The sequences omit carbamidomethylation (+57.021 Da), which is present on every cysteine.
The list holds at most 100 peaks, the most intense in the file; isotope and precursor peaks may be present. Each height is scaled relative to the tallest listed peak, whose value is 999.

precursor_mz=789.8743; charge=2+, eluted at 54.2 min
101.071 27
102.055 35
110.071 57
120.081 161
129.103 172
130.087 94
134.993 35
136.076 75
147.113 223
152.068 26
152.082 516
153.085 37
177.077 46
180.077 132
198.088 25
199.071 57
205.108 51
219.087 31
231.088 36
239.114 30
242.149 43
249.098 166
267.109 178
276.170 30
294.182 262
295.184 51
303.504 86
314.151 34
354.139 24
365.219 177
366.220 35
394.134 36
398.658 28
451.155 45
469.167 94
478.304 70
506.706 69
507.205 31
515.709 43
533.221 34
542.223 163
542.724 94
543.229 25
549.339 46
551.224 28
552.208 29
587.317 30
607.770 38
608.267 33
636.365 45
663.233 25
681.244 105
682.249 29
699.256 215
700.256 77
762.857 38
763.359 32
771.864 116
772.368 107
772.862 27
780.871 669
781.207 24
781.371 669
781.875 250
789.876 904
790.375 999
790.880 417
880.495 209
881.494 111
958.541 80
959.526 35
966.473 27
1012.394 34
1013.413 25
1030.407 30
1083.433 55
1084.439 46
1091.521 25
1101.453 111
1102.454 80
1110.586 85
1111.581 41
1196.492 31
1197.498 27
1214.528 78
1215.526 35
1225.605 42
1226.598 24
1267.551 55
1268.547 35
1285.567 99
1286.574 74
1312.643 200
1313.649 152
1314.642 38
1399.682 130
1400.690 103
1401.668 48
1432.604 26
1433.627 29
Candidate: (ac)-HSSDTEPFSALAFK
Confidence: 0.60
Could also be: none of these, 0.40
Precursor neutral mass: 1577.734 Da
What each peak is: imm E (102.06), imm H (110.07), imm F (120.08), y1-H2O (129.10), y1-NH3 (130.09), y1 (147.11), a1 (152.08), a1 isotope (153.09), b1 (180.08), a2 (239.11), b2-H2O (249.10), b2 (267.11), y2-H2O (276.17), y2 (294.18), y2 isotope (295.18), b3 (354.14), y3 (365.22), y3 isotope (366.22), b7 2+ (398.66), b4-H2O (451.16), b4 (469.17), y4 (478.30), b9-H2O 2+ (506.71), b9-H2O 2+ isotope (507.21), b9 2+ (515.71), b10-H2O 2+ (542.22), b10-H2O 2+ isotope (542.72), b10-H2O 2+ 2nd isotope (543.23), y5 (549.34), b10 2+ (551.22), b5-H2O (552.21), PFSALA internal (587.32), b11 2+ (607.77), b11 2+ isotope (608.27), y6 (636.37), b6-H2O (681.24), b6-H2O isotope (682.25), b6 (699.26), b6 isotope (700.26), prec-H2O 2+ (780.87), prec-H2O 2+ isotope (781.37), prec-H2O 2+ 2nd isotope (781.88), prec 2+ (789.88), prec 2+ isotope (790.38), prec 2+ 2nd isotope (790.88), y8 (880.50), y8 isotope (881.49), b9-H2O (1012.39), b9 (1030.41), b10-H2O (1083.43), b10-H2O isotope (1084.44), b10 (1101.45), b10 isotope (1102.45), y10 (1110.59), y10 isotope (1111.58), b11 (1214.53), b11 isotope (1215.53), y11 (1225.61), y11 isotope (1226.60), b12-H2O (1267.55), b12-H2O isotope (1268.55), b12 (1285.57), b12 isotope (1286.57), y12 (1312.64), y12 isotope (1313.65), y12 2nd isotope (1314.64), y13 (1399.68), y13 isotope (1400.69)

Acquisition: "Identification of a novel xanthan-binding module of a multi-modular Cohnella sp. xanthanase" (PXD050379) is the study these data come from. Sample origin: Cohnella sp. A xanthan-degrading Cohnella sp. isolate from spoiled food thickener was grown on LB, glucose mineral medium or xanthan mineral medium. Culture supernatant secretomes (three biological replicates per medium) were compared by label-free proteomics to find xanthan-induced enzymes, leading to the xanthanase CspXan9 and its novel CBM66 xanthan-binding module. Recorded for this sample: strain: 56 VKM B-36720; genome: JAZDQE000000000; material: culture supernatant (secretome); extract: in-gel tryptic digest. Cleaved with trypsin. Spectra were acquired by HCD fragmentation; the instrument was Q Exactive HF.